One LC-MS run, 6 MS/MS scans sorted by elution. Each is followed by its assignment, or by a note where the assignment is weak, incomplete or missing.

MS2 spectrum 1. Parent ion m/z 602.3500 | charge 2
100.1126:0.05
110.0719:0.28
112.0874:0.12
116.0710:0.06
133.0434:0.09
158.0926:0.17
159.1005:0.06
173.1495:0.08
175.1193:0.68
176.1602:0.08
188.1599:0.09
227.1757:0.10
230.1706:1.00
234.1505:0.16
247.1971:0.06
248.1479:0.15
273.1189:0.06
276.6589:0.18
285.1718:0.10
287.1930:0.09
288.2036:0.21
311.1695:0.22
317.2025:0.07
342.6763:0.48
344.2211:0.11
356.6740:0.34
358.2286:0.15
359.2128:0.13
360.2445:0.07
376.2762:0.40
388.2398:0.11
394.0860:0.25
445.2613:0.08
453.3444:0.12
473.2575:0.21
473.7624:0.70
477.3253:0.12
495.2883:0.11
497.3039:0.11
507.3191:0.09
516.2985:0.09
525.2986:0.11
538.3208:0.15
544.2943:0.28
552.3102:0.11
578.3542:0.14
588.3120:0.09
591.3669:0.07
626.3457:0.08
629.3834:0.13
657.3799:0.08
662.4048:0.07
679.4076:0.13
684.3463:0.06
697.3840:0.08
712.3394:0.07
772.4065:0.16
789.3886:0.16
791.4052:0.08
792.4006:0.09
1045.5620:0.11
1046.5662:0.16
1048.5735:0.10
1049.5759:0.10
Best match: [TMT6plex]-GTHTAMK[TMT6plex], probability 99%
Peak labels:
100.1126:0.05 <?>
110.0719:0.28 <Imm-H>
112.0874:0.12 <?>
116.0710:0.06 <?>
133.0434:0.09 <?>
158.0926:0.17 <?>
159.1005:0.06 <?>
173.1495:0.08 <?>
175.1193:0.68 <?>
176.1602:0.08 <?>
188.1599:0.09 <?>
227.1757:0.10 <?>
230.1706:1.00 <intact tag>
234.1505:0.16 <?>
247.1971:0.06 <?>
248.1479:0.15 <?>
273.1189:0.06 <?>
276.6589:0.18 <?>
285.1718:0.10 <?>
287.1930:0.09 <b_1>
288.2036:0.21 <?>
311.1695:0.22 <?>
317.2025:0.07 <?>
342.6763:0.48 <?>
344.2211:0.11 <?>
356.6740:0.34 <?>
358.2286:0.15 <?>
359.2128:0.13 <?>
360.2445:0.07 <a_2>
376.2762:0.40 <y_1>
388.2398:0.11 <b_2>
394.0860:0.25 <?>
445.2613:0.08 <?>
453.3444:0.12 <?>
473.2575:0.21 <?>
473.7624:0.70 <?>
477.3253:0.12 <?>
495.2883:0.11 <?>
497.3039:0.11 <a_3>
507.3191:0.09 <y_2>
516.2985:0.09 <?>
525.2986:0.11 <b_3>
538.3208:0.15 <?>
544.2943:0.28 <?>
552.3102:0.11 <?>
578.3542:0.14 <y_3>
588.3120:0.09 <?>
591.3669:0.07 <?>
626.3457:0.08 <b_4>
629.3834:0.13 <?>
657.3799:0.08 <?>
662.4048:0.07 <?>
679.4076:0.13 <y_4>
684.3463:0.06 <?>
697.3840:0.08 <b_5>
712.3394:0.07 <?>
772.4065:0.16 <?>
789.3886:0.16 <?>
791.4052:0.08 <?>
792.4006:0.09 <?>
1045.5620:0.11 <?>
1046.5662:0.16 <?>
1048.5735:0.10 <?>
1049.5759:0.10 <?>

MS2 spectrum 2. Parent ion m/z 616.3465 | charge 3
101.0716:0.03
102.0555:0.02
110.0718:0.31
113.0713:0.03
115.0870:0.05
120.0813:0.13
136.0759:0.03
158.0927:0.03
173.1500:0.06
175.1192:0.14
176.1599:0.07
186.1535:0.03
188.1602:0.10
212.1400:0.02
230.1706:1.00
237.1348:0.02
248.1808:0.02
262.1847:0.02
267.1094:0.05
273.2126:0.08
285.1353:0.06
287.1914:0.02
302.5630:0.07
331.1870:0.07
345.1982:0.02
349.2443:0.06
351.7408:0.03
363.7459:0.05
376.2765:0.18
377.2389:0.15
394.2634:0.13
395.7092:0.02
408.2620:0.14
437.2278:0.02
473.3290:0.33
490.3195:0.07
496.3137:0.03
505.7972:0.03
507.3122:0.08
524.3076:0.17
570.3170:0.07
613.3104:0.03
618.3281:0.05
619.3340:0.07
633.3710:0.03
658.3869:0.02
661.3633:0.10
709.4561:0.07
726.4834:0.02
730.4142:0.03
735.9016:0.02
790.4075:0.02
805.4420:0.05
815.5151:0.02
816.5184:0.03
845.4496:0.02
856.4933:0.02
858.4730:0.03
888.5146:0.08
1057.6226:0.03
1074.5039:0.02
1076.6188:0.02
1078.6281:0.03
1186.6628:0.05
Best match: [TMT6plex]-FFHETETPRPK[TMT6plex], probability 99%
Peak labels:
101.0716:0.03 <?>
102.0555:0.02 <Imm-E>
110.0718:0.31 <Imm-H>
113.0713:0.03 <?>
115.0870:0.05 <?>
120.0813:0.13 <Imm-F>
136.0759:0.03 <?>
158.0927:0.03 <?>
173.1500:0.06 <?>
175.1192:0.14 <?>
176.1599:0.07 <?>
186.1535:0.03 <?>
188.1602:0.10 <?>
212.1400:0.02 <?>
230.1706:1.00 <intact tag>
237.1348:0.02 <?>
248.1808:0.02 <?>
262.1847:0.02 <?>
267.1094:0.05 <?>
273.2126:0.08 <?>
285.1353:0.06 <?>
287.1914:0.02 <?>
302.5630:0.07 <?>
331.1870:0.07 <b_3++>
345.1982:0.02 <?>
349.2443:0.06 <a_1>
351.7408:0.03 <?>
363.7459:0.05 <y_4++>
376.2765:0.18 <y_1>
377.2389:0.15 <b_1>
394.2634:0.13 <?>
395.7092:0.02 <b_4++>
408.2620:0.14 <?>
437.2278:0.02 <b_5-H2O++>
473.3290:0.33 <y_2>
490.3195:0.07 <?>
496.3137:0.03 <a_2>
505.7972:0.03 <?>
507.3122:0.08 <?>
524.3076:0.17 <b_2>
570.3170:0.07 <?>
613.3104:0.03 <?>
618.3281:0.05 <?>
619.3340:0.07 <?>
633.3710:0.03 <a_3>
658.3869:0.02 <?>
661.3633:0.10 <b_3>
709.4561:0.07 <y_4-NH3>
726.4834:0.02 <y_4>
730.4142:0.03 <?>
735.9016:0.02 <y_10++>
790.4075:0.02 <b_4>
805.4420:0.05 <?>
815.5151:0.02 <?>
816.5184:0.03 <?>
845.4496:0.02 <?>
856.4933:0.02 <?>
858.4730:0.03 <?>
888.5146:0.08 <?>
1057.6226:0.03 <y_7>
1074.5039:0.02 <?>
1076.6188:0.02 <?>
1078.6281:0.03 <?>
1186.6628:0.05 <y_8>

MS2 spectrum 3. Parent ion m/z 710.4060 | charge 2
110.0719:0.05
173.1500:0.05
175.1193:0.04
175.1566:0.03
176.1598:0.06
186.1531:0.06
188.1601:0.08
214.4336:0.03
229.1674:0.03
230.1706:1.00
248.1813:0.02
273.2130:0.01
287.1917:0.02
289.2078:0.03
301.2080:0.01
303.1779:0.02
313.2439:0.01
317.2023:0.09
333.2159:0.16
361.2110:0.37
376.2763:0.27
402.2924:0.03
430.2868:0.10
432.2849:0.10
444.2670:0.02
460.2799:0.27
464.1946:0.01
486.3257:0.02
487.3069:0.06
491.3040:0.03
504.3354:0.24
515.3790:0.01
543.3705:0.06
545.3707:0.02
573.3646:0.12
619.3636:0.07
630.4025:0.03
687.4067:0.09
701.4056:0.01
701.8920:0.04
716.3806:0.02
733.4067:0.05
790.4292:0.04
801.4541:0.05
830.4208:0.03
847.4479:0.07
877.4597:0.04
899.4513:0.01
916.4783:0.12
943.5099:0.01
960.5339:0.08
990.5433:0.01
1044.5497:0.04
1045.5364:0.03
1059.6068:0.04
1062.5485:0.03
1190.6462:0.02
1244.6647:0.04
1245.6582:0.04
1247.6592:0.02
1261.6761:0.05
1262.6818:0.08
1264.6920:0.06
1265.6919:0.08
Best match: [TMT6plex]-MVLNNDQK[TMT6plex], probability 99%
Peak labels:
110.0719:0.05 <?>
173.1500:0.05 <?>
175.1193:0.04 <?>
175.1566:0.03 <?>
176.1598:0.06 <?>
186.1531:0.06 <?>
188.1601:0.08 <?>
214.4336:0.03 <?>
229.1674:0.03 <?>
230.1706:1.00 <intact tag>
248.1813:0.02 <?>
273.2130:0.01 <?>
287.1917:0.02 <?>
289.2078:0.03 <?>
301.2080:0.01 <?>
303.1779:0.02 <?>
313.2439:0.01 <?>
317.2023:0.09 <?>
333.2159:0.16 <a_1>
361.2110:0.37 <b_1>
376.2763:0.27 <y_1>
402.2924:0.03 <?>
430.2868:0.10 <?>
432.2849:0.10 <a_2>
444.2670:0.02 <?>
460.2799:0.27 <b_2>
464.1946:0.01 <?>
486.3257:0.02 <y_2-H2O>
487.3069:0.06 <y_2-NH3>
491.3040:0.03 <?>
504.3354:0.24 <y_2>
515.3790:0.01 <?>
543.3705:0.06 <?>
545.3707:0.02 <a_3>
573.3646:0.12 <b_3>
619.3636:0.07 <y_3>
630.4025:0.03 <?>
687.4067:0.09 <b_4>
701.4056:0.01 <precursor-H2O++>
701.8920:0.04 <precursor-NH3++>
716.3806:0.02 <y_4-NH3>
733.4067:0.05 <y_4>
790.4292:0.04 <?>
801.4541:0.05 <b_5>
830.4208:0.03 <y_5-NH3>
847.4479:0.07 <y_5>
877.4597:0.04 <?>
899.4513:0.01 <b_6-NH3>
916.4783:0.12 <b_6>
943.5099:0.01 <y_6-NH3>
960.5339:0.08 <y_6>
990.5433:0.01 <?>
1044.5497:0.04 <?>
1045.5364:0.03 <?>
1059.6068:0.04 <y_7>
1062.5485:0.03 <?>
1190.6462:0.02 <?>
1244.6647:0.04 <?>
1245.6582:0.04 <?>
1247.6592:0.02 <?>
1261.6761:0.05 <?>
1262.6818:0.08 <?>
1264.6920:0.06 <?>
1265.6919:0.08 <?>
Another precursor seems to contribute: [TMT6plex]-SLLSGNQDK[TMT6plex] (2+, m/z 710.42): b_2 430.2868, y_2 491.3040, b_3 543.3705, b_4 630.4025, y_5 790.4292, y_6 877.4597, y_7 990.5433, b_8 1044.5497

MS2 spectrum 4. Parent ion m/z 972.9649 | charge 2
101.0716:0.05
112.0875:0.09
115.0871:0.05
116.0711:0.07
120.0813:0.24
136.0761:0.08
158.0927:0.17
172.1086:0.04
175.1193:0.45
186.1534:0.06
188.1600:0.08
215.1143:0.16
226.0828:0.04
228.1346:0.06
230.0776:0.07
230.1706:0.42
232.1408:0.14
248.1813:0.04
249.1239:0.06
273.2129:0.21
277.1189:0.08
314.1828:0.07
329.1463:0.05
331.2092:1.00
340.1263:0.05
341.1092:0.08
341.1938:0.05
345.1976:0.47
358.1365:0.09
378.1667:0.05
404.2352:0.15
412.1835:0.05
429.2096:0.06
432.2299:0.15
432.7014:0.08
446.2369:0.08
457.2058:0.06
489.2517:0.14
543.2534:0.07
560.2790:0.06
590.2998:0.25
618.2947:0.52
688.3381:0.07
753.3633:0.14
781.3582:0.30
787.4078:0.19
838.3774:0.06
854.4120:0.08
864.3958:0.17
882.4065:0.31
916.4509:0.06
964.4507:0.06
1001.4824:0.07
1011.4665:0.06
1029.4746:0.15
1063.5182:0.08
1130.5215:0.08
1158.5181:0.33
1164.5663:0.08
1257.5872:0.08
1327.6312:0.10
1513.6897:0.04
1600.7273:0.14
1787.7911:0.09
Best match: [TMT6plex]-DSGEYTFEVQNDVGR, probability 99%
Peak labels:
101.0716:0.05 <Imm-Q>
112.0875:0.09 <Imm-R-NH3>
115.0871:0.05 <?>
116.0711:0.07 <?>
120.0813:0.24 <Imm-F>
136.0761:0.08 <Imm-Y>
158.0927:0.17 <y_1-NH3>
172.1086:0.04 <?>
175.1193:0.45 <y_1>
186.1534:0.06 <?>
188.1600:0.08 <?>
215.1143:0.16 <y_2-NH3>
226.0828:0.04 <?>
228.1346:0.06 <int VQ>
230.0776:0.07 <int ND>
230.1706:0.42 <intact tag>
232.1408:0.14 <y_2>
248.1813:0.04 <?>
249.1239:0.06 <int TF>
273.2129:0.21 <?>
277.1189:0.08 <int FE>
314.1828:0.07 <y_3-NH3>
329.1463:0.05 <int NDV>
331.2092:1.00 <y_3>
340.1263:0.05 <?>
341.1092:0.08 <?>
341.1938:0.05 <?>
345.1976:0.47 <b_1>
358.1365:0.09 <int QND>
378.1667:0.05 <int TFE>
404.2352:0.15 <a_2>
412.1835:0.05 <?>
429.2096:0.06 <y_4-NH3>
432.2299:0.15 <b_2>
432.7014:0.08 <?>
446.2369:0.08 <y_4>
457.2058:0.06 <int VQND>
489.2517:0.14 <b_3>
543.2534:0.07 <y_5-NH3>
560.2790:0.06 <y_5>
590.2998:0.25 <a_4>
618.2947:0.52 <b_4>
688.3381:0.07 <y_6>
753.3633:0.14 <a_5>
781.3582:0.30 <b_5>
787.4078:0.19 <y_7>
838.3774:0.06 <?>
854.4120:0.08 <a_6>
864.3958:0.17 <b_6-H2O>
882.4065:0.31 <b_6>
916.4509:0.06 <y_8>
964.4507:0.06 <precursor-NH3++>
1001.4824:0.07 <a_7>
1011.4665:0.06 <b_7-H2O>
1029.4746:0.15 <b_7>
1063.5182:0.08 <y_9>
1130.5215:0.08 <a_8>
1158.5181:0.33 <b_8>
1164.5663:0.08 <y_10>
1257.5872:0.08 <b_9>
1327.6312:0.10 <y_11>
1513.6897:0.04 <y_13>
1600.7273:0.14 <y_14>
1787.7911:0.09 <?>

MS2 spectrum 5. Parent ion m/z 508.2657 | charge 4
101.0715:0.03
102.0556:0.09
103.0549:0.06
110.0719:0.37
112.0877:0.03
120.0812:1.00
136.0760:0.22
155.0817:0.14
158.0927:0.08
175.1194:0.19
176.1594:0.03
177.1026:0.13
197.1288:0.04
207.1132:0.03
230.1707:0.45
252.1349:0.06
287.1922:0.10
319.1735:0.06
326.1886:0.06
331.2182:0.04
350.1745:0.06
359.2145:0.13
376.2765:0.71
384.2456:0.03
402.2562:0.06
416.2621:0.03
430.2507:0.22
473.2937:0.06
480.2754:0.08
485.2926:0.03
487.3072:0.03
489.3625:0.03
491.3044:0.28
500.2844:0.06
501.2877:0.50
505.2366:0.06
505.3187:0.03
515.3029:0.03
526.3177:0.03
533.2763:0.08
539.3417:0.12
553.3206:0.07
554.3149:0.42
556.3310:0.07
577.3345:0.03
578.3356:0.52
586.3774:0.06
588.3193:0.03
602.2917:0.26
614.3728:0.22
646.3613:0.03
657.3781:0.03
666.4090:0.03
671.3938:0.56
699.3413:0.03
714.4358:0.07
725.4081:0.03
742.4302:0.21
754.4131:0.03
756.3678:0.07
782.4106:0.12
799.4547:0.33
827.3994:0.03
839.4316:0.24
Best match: [TMT6plex]-GPP[Oxidation]GPMGPPGLAGPPGESGR, probability 50%; [TMT6plex]-GPPGPM[Oxidation]GPPGLAGPPGESGR, probability 45%
Peak labels (first sequence):
101.0715:0.03 <?>
102.0556:0.09 <Imm-E>
103.0549:0.06 <?>
110.0719:0.37 <?>
112.0877:0.03 <Imm-R-NH3>
120.0812:1.00 <?>
136.0760:0.22 <?>
155.0817:0.14 <?>
158.0927:0.08 <y_1-NH3>
175.1194:0.19 <y_1>
176.1594:0.03 <?>
177.1026:0.13 <?>
197.1288:0.04 <?>
207.1132:0.03 <?>
230.1707:0.45 <intact tag>
252.1349:0.06 <?>
287.1922:0.10 <b_1>
319.1735:0.06 <y_3>
326.1886:0.06 <?>
331.2182:0.04 <?>
350.1745:0.06 <y_7++>
359.2145:0.13 <?>
376.2765:0.71 <?>
384.2456:0.03 <b_2>
402.2562:0.06 <?>
416.2621:0.03 <?>
430.2507:0.22 <?>
473.2937:0.06 <?>
480.2754:0.08 <?>
485.2926:0.03 <?>
487.3072:0.03 <?>
489.3625:0.03 <?>
491.3044:0.28 <?>
500.2844:0.06 <?>
501.2877:0.50 <?>
505.2366:0.06 <y_5>
505.3187:0.03 <?>
515.3029:0.03 <?>
526.3177:0.03 <a_4>
533.2763:0.08 <?>
539.3417:0.12 <?>
553.3206:0.07 <?>
554.3149:0.42 <b_4>
556.3310:0.07 <?>
577.3345:0.03 <?>
578.3356:0.52 <?>
586.3774:0.06 <?>
588.3193:0.03 <?>
602.2917:0.26 <y_6>
614.3728:0.22 <?>
646.3613:0.03 <?>
657.3781:0.03 <?>
666.4090:0.03 <?>
671.3938:0.56 <?>
699.3413:0.03 <y_7>
714.4358:0.07 <?>
725.4081:0.03 <?>
742.4302:0.21 <?>
754.4131:0.03 <a_6>
756.3678:0.07 <y_8>
782.4106:0.12 <b_6>
799.4547:0.33 <?>
827.3994:0.03 <y_9>
839.4316:0.24 <b_7>

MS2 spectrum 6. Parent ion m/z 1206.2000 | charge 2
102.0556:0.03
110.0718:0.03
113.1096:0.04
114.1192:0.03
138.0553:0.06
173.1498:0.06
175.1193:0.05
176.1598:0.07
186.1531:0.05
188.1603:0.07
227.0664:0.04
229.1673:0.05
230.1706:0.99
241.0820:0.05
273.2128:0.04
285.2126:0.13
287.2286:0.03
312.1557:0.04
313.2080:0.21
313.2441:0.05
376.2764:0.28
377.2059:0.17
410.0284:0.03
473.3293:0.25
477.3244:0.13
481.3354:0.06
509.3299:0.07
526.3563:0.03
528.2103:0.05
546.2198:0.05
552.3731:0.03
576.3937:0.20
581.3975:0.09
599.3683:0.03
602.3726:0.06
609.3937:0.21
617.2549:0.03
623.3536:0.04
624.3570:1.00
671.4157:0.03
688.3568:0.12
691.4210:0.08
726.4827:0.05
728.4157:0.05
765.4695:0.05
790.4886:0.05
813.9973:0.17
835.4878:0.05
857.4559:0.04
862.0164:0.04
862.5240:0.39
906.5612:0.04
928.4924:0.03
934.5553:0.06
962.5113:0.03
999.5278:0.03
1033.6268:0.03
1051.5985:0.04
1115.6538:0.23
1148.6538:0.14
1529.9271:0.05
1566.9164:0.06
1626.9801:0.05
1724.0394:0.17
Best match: [TMT6plex]-M[Oxidation]PVDPPGK[TMT6plex]PEVVDVTK[TMT6plex], probability 99%
Peak labels:
102.0556:0.03 <Imm-E>
110.0718:0.03 <?>
113.1096:0.04 <?>
114.1192:0.03 <?>
138.0553:0.06 <?>
173.1498:0.06 <?>
175.1193:0.05 <?>
176.1598:0.07 <?>
186.1531:0.05 <?>
188.1603:0.07 <?>
227.0664:0.04 <?>
229.1673:0.05 <?>
230.1706:0.99 <intact tag>
241.0820:0.05 <?>
273.2128:0.04 <?>
285.2126:0.13 <?>
287.2286:0.03 <?>
312.1557:0.04 <int PVD>
313.2080:0.21 <?>
313.2441:0.05 <?>
376.2764:0.28 <y_1>
377.2059:0.17 <b_1>
410.0284:0.03 <?>
473.3293:0.25 <?>
477.3244:0.13 <y_2>
481.3354:0.06 <?>
509.3299:0.07 <b_3-CH4SO>
526.3563:0.03 <?>
528.2103:0.05 <?>
546.2198:0.05 <?>
552.3731:0.03 <?>
576.3937:0.20 <y_3>
581.3975:0.09 <?>
599.3683:0.03 <?>
602.3726:0.06 <?>
609.3937:0.21 <int PPGK[TMT6plex]>
617.2549:0.03 <?>
623.3536:0.04 <?>
624.3570:1.00 <b_4-CH4SO>
671.4157:0.03 <?>
688.3568:0.12 <b_4>
691.4210:0.08 <y_4>
726.4827:0.05 <?>
728.4157:0.05 <?>
765.4695:0.05 <y_10++>
790.4886:0.05 <y_5>
813.9973:0.17 <y_11++>
835.4878:0.05 <int PPGK[TMT6plex]PE>
857.4559:0.04 <?>
862.0164:0.04 <?>
862.5240:0.39 <y_12++>
906.5612:0.04 <?>
928.4924:0.03 <?>
934.5553:0.06 <?>
962.5113:0.03 <?>
999.5278:0.03 <?>
1033.6268:0.03 <?>
1051.5985:0.04 <?>
1115.6538:0.23 <y_8>
1148.6538:0.14 <?>
1529.9271:0.05 <y_10>
1566.9164:0.06 <?>
1626.9801:0.05 <y_11>
1724.0394:0.17 <y_12>

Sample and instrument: Species of origin: Mus musculus. Experimental condition: material: skeletal muscle. enzyme=trypsin. The mass spectrometer used for acquisition was Q Exactive HF.